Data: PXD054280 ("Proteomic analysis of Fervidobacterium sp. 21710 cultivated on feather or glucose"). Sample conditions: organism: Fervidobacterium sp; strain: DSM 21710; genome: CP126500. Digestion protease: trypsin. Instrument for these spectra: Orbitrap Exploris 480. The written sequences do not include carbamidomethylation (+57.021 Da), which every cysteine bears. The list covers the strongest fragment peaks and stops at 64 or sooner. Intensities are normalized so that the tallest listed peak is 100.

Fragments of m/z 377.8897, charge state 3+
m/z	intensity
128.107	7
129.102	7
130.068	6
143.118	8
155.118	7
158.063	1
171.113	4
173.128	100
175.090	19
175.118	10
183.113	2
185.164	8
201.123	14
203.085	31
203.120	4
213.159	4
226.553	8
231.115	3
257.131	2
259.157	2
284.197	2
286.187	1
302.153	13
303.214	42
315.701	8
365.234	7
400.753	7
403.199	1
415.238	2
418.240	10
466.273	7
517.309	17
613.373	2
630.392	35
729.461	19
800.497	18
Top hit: TVMAVLVDKR - confident
Modifications: none; Elemental formula: C49H90N14O14S; Theoretical neutral mass: 1130.6482 Da; Backbone bonds with an ion: 8 of 9; Precursor neutral mass: 1130.647 Da; Order not fixed by the main ion series: T1-V2
Peak annotations: {"int(AV-28)": 143.118, "int(AV)": 171.113, "a2": 173.128, "int(MA-28)": 175.090, "y1": 175.118, "b2-18": 183.113, "int(VL-28)": 185.164, "b2": 201.123, "int(MA)": 203.085, "int(VM-28)": 203.120, "int(VL)": 213.159, "int(VM)": 231.115, "y4^2": 259.157, "int(AVL)": 284.197, "y2-17": 286.187, "int(VMA)": 302.153, "y2": 303.214, "y5^2": 315.701, "y6^2": 365.234, "y7^2": 400.753, "b4": 403.199, "int(MAVL)": 415.238, "y3": 418.240, "y8^2": 466.273, "y4": 517.309, "y5": 630.392, "y6": 729.461, "y7": 800.497}